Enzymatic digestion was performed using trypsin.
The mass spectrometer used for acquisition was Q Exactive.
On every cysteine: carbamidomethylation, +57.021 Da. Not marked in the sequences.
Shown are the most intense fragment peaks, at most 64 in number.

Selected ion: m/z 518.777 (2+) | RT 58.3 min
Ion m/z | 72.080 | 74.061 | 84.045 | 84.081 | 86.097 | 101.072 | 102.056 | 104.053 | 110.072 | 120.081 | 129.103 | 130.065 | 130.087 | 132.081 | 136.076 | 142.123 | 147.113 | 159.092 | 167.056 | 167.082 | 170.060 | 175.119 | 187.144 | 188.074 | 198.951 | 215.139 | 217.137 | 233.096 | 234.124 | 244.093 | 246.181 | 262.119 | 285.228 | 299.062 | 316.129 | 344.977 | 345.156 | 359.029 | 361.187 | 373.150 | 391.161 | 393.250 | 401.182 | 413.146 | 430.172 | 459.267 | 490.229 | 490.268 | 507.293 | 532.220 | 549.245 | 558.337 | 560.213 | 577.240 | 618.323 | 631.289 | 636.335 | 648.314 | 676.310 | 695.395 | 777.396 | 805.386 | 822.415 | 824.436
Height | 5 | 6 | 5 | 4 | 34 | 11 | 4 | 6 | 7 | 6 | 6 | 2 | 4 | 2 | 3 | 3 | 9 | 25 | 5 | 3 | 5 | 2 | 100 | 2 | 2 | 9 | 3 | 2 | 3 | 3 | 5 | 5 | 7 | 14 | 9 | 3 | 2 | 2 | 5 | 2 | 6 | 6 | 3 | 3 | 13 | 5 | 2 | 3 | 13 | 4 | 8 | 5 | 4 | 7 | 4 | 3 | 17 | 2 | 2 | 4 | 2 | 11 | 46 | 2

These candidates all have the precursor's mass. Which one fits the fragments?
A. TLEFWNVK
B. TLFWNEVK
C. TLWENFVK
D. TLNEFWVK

C fits best. b and y ions that find a matching peak: 4 for A, 4 for B, 7 for C and 4 for D.

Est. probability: 99%
Assigned peaks: 72.080 (V immonium); 74.061 (a(1)+); 84.045 (E-H2O immonium); 84.081 (K-NH3 immonium); 86.097 (L/I immonium); 102.056 (E immonium); 120.081 (F immonium); 129.103 (y(1)-H2O+); 130.087 (y(1)-NH3+); 147.113 (y(1)+); 159.092 (W immonium); 187.144 (a(2)+); 215.139 (b(2)+); 234.124 (int. NF-CO); 244.093 (int. EN); 246.181 (y(2)+); 262.119 (int. NF); 316.129 (int. WE); 361.187 (int. NFV); 373.150 (int. ENF-H2O); 391.161 (int. ENF); 393.250 (y(3)+); 430.172 (int. WEN); 490.229 (int. ENFV); 490.268 (y(4)-NH3+); 507.293 (y(4)+); 577.240 (int. WENF); 618.323 (y(5)-H2O+); 636.335 (y(5)+); 805.386 (y(6)-NH3+); 822.415 (y(6)+)
Probably mixed in: QMLENLEHVLNGR (3+, m/z 518.27): 175.119 (y(1)+); 459.267 (y(4)+); 558.337 (y(5)+); 695.395 (y(6)+); 824.436 (y(7)+)